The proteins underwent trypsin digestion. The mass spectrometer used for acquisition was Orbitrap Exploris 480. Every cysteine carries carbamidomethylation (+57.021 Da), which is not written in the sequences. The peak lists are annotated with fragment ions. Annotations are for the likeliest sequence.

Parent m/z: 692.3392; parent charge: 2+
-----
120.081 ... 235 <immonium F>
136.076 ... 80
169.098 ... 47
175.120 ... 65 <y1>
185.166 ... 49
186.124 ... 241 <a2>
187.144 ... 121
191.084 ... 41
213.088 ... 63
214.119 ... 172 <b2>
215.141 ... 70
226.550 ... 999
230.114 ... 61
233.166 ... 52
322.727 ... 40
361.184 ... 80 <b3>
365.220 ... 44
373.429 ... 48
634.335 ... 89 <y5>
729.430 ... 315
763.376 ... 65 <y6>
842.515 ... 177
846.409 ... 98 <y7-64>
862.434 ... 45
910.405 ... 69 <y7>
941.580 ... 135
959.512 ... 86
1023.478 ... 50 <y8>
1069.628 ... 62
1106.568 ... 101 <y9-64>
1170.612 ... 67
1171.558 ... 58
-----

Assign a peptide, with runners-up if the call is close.
NVFLM[+15.9949]EATWTR
P(correct): 99%

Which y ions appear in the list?
y1, y5, y6, y7 and y8.

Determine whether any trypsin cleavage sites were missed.
There are none.